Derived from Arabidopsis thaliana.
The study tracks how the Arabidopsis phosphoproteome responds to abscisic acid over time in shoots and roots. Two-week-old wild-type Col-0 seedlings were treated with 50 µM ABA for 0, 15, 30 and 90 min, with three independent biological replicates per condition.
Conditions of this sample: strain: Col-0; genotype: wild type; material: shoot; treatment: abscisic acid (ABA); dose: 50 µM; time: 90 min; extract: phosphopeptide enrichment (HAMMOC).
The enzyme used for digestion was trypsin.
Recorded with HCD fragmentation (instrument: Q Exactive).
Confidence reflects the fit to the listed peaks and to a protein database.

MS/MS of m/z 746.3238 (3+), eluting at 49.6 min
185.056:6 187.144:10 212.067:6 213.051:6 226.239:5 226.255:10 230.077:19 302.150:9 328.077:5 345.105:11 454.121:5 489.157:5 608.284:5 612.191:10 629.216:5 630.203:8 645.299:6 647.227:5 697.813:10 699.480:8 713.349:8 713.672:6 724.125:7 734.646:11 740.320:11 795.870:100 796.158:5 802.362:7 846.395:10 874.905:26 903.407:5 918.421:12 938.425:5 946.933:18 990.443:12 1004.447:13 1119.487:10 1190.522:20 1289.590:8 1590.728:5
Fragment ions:
795.87 y15²⁺
874.91 y17²⁺
1190.52 y11
230.08 b2
946.93 y19²⁺
1004.45 y20²⁺
918.42 y18²⁺
990.44 y9
740.32 precursor-H2O³⁺
345.11 b3
846.40 y16²⁺
1119.49 y10
302.15 int. PGF
630.20 b7-NH3
1289.59 y12
802.36 y7
645.30 y12²⁺
212.07 b2-H2O
213.05 b2-NH3
629.22 b7-H2O
328.08 b3-NH3
608.28 y5
938.43 y19-NH3²⁺
903.41 y8
647.23 b7
489.16 b5
1590.73 y15
Peptide matches:
#1 DNDGSGTPGFVAESTGHQMSSR	99%
Elemental formula: C89H137N29O37S
Theoretical neutral mass: 2235.9451 Da
Precursor mass error: +2.0 ppm
Share of listed intensity explained: 78%
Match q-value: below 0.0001
Order taken from the database: D1-N2, P8-F10, G16-H17, Q18-R22